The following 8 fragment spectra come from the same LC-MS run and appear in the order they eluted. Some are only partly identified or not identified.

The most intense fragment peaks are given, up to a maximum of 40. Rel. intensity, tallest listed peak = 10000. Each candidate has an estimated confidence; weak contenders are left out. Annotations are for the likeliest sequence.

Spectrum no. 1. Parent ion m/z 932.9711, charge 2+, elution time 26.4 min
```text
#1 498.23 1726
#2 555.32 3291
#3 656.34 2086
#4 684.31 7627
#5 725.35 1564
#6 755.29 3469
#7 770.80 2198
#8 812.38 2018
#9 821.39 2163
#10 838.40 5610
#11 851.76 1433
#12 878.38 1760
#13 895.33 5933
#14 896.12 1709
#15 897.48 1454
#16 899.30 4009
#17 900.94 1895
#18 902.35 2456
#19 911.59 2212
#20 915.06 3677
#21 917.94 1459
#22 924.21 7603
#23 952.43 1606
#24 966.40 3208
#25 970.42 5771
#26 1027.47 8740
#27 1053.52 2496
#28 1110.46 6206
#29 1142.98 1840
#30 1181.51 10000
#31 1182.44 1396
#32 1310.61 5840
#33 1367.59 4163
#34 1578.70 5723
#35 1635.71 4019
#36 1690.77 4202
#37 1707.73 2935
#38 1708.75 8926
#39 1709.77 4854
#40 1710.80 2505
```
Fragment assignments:
y5+ 555.32
y7+ 725.35
y8+ 838.40
y9+ 895.33
y10+ 966.40
y11+ 1053.52
y12+ 1110.46
y13+ 1181.51
y14+ 1310.61
y15+ 1367.59
y17+ 1578.70
b3+ 498.23
b5+ 684.31
b6+ 755.29
b7+ 812.38
b8+ 899.30
b9+ 970.42
b10+ 1027.47
b17+ 1690.77
y8-NH3+ 821.39
y9-NH3+ 878.38
b9-H2O+ 952.43
a5+ 656.34
precursor-H2O++ 924.21
y13+ 13C 1182.44
Leading candidate: [TMT6plex]-GPNGEAGSAGP[Oxidation]P[Oxidation]GPP[Oxidation]GLR (confidence 50%) / [TMT6plex]-GPNGEAGSAGPP[Oxidation]GP[Oxidation]P[Oxidation]GLR (confidence 15%) / [TMT6plex]-GPNGEAGSAGP[Oxidation]PGP[Oxidation]P[Oxidation]GLR (confidence 5%)
Positional isomers that this scan does not fully resolve.

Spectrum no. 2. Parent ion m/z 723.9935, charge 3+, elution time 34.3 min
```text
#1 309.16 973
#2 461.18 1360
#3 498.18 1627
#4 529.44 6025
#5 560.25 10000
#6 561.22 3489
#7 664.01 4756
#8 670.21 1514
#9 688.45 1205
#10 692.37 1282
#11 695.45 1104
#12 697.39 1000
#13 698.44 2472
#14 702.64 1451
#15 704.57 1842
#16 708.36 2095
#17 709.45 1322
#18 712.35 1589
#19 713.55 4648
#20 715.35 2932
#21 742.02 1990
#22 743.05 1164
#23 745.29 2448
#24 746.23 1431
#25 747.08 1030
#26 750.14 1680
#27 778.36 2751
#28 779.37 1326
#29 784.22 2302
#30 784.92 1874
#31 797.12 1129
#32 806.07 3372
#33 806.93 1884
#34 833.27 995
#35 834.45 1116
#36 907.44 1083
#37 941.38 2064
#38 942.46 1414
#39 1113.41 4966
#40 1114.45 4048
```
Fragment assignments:
y4+ 560.25
y6+ 745.29
y9++ 529.44
b2+ 461.18
b6+ 941.38
b8+ 1113.41
b11++ 713.55
b12++ 742.02
b13++ 806.07
y5-H2O+ 670.21
b5+ or y13++ 778.36
y4+ 13C 561.22
y6+ 13C 746.23
b6+ 13C 942.46
b8+ 13C 1114.45
Leading candidate: [TMT6plex]-C[Carbamidomethyl]APGYYGN[Deamidated]PSQGQPC[Carbamidomethyl]QR (confidence 95%)
Matched intensity: 56%
Source protein: Basement membrane-specific heparan sulfate proteoglycan core protein (HSPG2, P98160)

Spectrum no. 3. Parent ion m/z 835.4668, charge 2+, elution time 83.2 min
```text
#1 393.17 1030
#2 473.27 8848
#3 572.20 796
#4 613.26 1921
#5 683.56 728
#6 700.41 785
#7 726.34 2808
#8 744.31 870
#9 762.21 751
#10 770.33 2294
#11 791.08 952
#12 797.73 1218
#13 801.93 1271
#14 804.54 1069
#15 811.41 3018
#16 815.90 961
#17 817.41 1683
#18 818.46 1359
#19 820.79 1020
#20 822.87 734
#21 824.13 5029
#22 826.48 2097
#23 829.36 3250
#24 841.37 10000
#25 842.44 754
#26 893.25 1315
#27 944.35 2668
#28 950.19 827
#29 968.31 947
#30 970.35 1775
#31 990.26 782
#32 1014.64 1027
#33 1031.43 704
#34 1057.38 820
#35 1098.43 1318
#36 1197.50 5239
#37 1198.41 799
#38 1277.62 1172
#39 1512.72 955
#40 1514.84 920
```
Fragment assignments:
y2+ 473.27
y3+ 572.20
y4+ 700.41
y5+ 829.36
y6+ 944.35
y9+ 1277.62
b1+ 393.17
b3+ 613.26
b4+ 726.34
b5+ 841.37
b6+ 970.35
b7+ 1098.43
b8+ 1197.50
y4-NH3+ 683.56
y5-H2O+ 811.41
precursor-H2O++ 826.48
b5+ 13C 842.44
b8+ 13C 1198.41
Leading candidate: [TMT6plex]-YGYLN[Deamidated]EQVPK[TMT6plex] (confidence 99%)
Matched intensity: 64%
Source protein: Matrix metalloproteinase-28 (MMP28, Q9H239)

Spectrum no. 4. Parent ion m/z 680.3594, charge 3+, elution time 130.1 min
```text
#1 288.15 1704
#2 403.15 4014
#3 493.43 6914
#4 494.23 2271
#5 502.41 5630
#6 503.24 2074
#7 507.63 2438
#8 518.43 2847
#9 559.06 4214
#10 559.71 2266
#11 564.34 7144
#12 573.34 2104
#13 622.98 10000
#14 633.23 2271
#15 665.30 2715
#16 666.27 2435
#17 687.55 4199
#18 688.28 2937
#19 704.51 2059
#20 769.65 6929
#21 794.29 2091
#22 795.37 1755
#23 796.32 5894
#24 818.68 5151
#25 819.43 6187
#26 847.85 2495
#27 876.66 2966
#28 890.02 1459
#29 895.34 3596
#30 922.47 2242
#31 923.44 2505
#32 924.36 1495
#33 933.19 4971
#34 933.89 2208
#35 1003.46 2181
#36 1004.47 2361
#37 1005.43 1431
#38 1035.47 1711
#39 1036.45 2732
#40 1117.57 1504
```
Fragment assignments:
y2+ 288.15
y3+ 403.15
y5+ 665.30
y6+ 794.29
y7+ 922.47
y8+ 1035.47
y8++ 518.43
b5+ 688.28
b8+ 1003.46
b9++ 559.06
b10++ 622.98
b11++ 687.55
b13++ 818.68
y9-NH3+ 1117.57
b8-H2O++ 493.43
b15-H2O++ 923.44
a4+ 573.34
b8++ or y4+ 502.41
Leading candidate: [TMT6plex]-VQSGSESVIQEYVDLR picked at isotope +1 (confidence 60%) / [TMT6plex]-VQ[Deamidated]SGSESVIQEYVDLR (confidence 10%) / [TMT6plex]-VQSGSESVIQ[Deamidated]EYVDLR (confidence 5%)

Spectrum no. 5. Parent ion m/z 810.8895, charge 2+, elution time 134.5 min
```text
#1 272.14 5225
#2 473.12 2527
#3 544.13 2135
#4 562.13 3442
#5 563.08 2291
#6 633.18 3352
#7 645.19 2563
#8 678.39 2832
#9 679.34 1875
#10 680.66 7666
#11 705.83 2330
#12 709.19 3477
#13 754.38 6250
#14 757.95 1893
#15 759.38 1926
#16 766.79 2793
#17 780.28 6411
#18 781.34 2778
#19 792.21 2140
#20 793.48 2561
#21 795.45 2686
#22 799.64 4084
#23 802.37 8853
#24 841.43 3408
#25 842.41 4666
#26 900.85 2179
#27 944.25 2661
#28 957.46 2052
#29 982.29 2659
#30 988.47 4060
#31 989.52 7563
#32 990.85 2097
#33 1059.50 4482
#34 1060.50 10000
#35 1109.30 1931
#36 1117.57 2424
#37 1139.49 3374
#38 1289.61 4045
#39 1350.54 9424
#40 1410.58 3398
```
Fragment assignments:
y7+ 562.13
y8+ 633.18
y9+ 780.28
b4+ 678.39
b5+ 841.43
b6+ 988.47
b7+ 1059.50
y7-H2O+ 544.13
y9+ 13C 781.34
Leading candidate: [TMT6plex]-LTYAYFAGGDAGDA (confidence 85%)
Matched intensity: 22%
Source protein: Fibrinogen gamma chain (FGG, P02679)
Specificity: one end was not made by the enzyme

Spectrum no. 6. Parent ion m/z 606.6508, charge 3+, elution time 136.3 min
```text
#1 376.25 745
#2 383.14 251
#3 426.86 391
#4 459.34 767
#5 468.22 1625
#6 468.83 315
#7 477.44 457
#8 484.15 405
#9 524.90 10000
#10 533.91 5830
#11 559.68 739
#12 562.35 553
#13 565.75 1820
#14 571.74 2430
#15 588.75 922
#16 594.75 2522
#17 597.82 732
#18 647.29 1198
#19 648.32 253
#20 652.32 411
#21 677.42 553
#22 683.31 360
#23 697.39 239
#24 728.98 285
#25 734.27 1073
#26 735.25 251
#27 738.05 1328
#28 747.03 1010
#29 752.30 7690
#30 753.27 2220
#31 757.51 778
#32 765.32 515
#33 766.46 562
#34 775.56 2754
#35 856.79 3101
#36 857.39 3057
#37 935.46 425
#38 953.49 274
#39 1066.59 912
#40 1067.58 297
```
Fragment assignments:
y7+ 752.30
b4+ 652.32
b5+ 765.32
b7+ 953.49
b7++ 477.44
b8+ 1066.59
b8++ 533.91
b10++ 647.29
b11++ 697.39
b12++ 747.03
b13++ 775.56
b14++ 856.79
y7-H2O+ 734.27
b7-H2O+ 935.46
b7-H2O++ 468.22
b8-H2O++ 524.90
b12-H2O++ 738.05
b13-H2O++ 766.46
y7-H2O+ 13C 735.25
y7+ 13C 753.27
b8+ 13C 1067.58
Leading candidate: [TMT6plex]-SYTAISTIPETVGYS (confidence 90%)
Matched intensity: 70%
Source protein: Nidogen-1 (NID1, P14543)
Specificity: one end was not made by the enzyme

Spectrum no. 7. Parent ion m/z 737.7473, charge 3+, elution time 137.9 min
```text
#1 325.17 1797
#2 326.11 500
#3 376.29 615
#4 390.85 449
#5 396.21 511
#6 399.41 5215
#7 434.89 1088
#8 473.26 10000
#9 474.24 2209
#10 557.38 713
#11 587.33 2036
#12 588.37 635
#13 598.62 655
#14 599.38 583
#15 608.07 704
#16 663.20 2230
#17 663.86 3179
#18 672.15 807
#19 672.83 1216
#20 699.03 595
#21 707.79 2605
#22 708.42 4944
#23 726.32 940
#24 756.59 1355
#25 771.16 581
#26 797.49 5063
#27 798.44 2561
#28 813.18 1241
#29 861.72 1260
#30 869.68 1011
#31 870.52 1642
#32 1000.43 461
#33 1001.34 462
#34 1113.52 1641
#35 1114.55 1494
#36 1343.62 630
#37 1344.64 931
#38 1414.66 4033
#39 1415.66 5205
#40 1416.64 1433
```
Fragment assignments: nothing assigned
Leading candidate: no reliable match

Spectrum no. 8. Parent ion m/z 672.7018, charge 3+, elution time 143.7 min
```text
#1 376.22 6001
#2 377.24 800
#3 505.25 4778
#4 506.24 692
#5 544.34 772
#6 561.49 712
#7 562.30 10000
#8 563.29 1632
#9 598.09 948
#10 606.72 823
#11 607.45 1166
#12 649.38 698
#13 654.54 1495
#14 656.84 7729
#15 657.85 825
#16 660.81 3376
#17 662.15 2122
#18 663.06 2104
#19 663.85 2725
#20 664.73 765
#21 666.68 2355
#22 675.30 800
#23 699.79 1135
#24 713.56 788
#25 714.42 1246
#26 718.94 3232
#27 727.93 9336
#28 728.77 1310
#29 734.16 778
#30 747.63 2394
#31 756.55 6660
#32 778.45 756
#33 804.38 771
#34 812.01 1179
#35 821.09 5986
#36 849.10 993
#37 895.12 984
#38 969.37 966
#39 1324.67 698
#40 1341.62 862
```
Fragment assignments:
y1+ 376.22
y2+ 505.25
y3+ 562.30
y4+ 675.30
y5+ 804.38
y13++ 895.12
b10++ 606.72
b11+ 1341.62
b12++ 727.93
b13++ 756.55
b14++ 821.09
y3-H2O+ 544.34
b8-NH3+ 969.37
b11-NH3+ 1324.67
b12-H2O++ 718.94
b13-H2O++ 747.63
b14-H2O++ 812.01
precursor-H2O+++ 666.68
y1+ 13C 377.24
y2+ 13C 506.24
y3+ 13C 563.29
Leading candidate: QVEELYHSLLELGEK[TMT6plex] (confidence 85%)
Matched intensity: 66%
Source protein: Spectrin alpha chain, non-erythrocytic 1 (SPTAN1, Q13813)

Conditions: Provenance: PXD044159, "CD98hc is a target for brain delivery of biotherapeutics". Sample from Homo sapiens. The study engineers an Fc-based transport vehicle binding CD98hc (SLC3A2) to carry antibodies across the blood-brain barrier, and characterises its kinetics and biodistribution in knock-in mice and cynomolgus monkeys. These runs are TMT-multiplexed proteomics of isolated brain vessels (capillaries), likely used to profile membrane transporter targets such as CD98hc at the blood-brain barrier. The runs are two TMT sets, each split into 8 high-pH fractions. Peptides were generated by digestion with trypsin. The fragmentation method was CID, and the measurements were made on Orbitrap Fusion. MS2 resolution: low (0.5 m/z tolerance).